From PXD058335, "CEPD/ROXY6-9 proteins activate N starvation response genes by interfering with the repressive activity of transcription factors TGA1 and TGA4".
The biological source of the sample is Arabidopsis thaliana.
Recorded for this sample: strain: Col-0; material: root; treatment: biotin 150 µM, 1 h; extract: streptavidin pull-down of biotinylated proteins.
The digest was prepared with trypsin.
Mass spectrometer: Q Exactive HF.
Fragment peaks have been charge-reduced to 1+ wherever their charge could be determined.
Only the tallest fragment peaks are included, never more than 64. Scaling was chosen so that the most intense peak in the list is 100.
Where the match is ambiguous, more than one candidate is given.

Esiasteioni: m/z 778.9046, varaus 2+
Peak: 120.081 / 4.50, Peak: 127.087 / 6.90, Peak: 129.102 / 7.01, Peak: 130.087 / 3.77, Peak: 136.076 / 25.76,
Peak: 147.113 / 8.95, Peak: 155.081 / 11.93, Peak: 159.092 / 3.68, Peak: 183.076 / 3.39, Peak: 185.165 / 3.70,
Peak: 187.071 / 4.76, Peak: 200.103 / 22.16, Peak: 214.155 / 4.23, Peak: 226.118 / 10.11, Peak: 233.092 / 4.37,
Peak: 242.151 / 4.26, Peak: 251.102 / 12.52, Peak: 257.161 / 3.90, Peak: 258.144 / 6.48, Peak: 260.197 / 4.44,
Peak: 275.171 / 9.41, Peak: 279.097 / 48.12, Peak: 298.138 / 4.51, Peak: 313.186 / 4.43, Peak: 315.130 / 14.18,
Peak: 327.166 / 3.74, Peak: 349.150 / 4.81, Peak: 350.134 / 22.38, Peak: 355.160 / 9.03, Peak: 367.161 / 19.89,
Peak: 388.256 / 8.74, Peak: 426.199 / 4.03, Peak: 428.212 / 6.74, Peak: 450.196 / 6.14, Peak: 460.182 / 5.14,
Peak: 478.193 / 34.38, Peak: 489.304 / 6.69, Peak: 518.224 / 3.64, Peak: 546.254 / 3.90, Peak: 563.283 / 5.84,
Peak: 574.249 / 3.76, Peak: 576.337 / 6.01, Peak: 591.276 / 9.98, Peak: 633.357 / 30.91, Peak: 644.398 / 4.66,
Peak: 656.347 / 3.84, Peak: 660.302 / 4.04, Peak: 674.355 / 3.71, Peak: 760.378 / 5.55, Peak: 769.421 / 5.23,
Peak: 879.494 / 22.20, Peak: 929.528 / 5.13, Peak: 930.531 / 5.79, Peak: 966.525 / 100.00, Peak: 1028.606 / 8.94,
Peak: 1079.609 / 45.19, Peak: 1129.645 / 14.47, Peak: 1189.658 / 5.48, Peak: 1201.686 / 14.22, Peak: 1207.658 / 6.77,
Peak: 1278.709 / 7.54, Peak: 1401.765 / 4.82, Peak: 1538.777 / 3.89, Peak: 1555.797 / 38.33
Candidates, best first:
1) YDAQISVFGSTLQK	high, 99%
Modified residues: none; Calculated mass: 1555.7882 Da; Precursor mass error: +4.1 ppm; Intensity explained: 70%; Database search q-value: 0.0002; Observed mass: 1555.795 Da; Stretches of unproven order: Y1-D2, V7-F8
Peaks accounted for: 147.113 y1 +K | 275.171 y2 +Q | 388.256 y3 +L | 489.304 y4 +T | 576.337 y5 +S | 633.357 y6 +G | 879.494 y8 +VF | 966.525 y9 +S | 1079.609 y10 +I | 1207.658 y11 +Q | 1278.709 y12 +A | 279.097 b2 +YD | 350.134 b3 +A | 478.193 b4 +Q | 591.276 b5 +I | 129.102 y1-H2O | 130.087 y1-NH3 | 257.161 y2-H2O | 258.144 y2-NH3 | 1189.658 y11-H2O | 460.182 b4-H2O | 574.249 b5-NH3 | 660.302 b6-H2O | 251.102 a2 | 450.196 a4 | 563.283 a5 | 187.071 int(DA) | 200.103 int(AQ) | 214.155 int(QI-CO) | 242.151 int(QI) | 313.186 int(AQI) | 315.130 int(DAQ) | 428.212 int(DAQI) | 120.081 immonium F | 136.076 immonium Y